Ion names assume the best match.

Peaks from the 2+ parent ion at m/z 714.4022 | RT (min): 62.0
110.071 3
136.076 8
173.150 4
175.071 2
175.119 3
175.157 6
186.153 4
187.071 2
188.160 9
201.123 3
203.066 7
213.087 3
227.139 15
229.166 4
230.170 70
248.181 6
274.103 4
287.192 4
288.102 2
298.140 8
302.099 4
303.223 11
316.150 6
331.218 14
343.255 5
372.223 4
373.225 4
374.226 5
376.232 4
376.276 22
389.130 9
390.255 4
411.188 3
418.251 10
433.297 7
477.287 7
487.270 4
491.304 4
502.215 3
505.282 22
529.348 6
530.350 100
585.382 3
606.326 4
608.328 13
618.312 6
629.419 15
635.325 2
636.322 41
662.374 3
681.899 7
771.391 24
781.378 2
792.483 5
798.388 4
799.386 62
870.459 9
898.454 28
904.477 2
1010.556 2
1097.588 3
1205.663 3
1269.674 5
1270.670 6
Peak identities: y3 at 530.350, intact tag at 230.170, b5 at 799.386, b4 at 636.322, b6 at 898.454, a5 at 771.391, b3 at 505.282, y1 at 376.276, y4 at 629.419, b1 at 331.218, a4 at 608.328, a1 at 303.223, b2 at 418.251, a6 at 870.459, Y immonium at 136.076, a3 at 477.287, y2 at 433.297, b4-H2O at 618.312, y5 at 792.483, a2 at 390.255, b3-H2O at 487.270, y8 at 1097.588, b5-H2O at 781.378, internal SS at 175.071, y7 at 1010.556
Possible peptides:
1) (+229.16)-TSSMYVPGK(+229.16) 99%
PTMs: a TMT 6/10/11-plex tag on the N-terminus and a TMT 6/10/11-plex tag on K9; Formula: C58[13C]8H108N12[15N]2O18S; Monoisotopic mass: 1426.7896 Da; Precursor mass error: +0.2 ppm; Matched intensity: 73%; From protein: Prefoldin subunit 5 (PFDN5, Q99471); Residues: 67-75; Organism: Homo sapiens; Cleavage: one end was not made by the enzyme; Order not fixed by the main ion series: none

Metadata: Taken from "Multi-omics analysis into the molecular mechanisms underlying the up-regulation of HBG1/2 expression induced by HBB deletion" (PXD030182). The sample comes from Homo sapiens. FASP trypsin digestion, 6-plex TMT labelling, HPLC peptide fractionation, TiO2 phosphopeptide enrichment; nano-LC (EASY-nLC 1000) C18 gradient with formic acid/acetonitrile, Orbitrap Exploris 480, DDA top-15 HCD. The digest was prepared with trypsin. For these spectra the fragmentation method was HCD.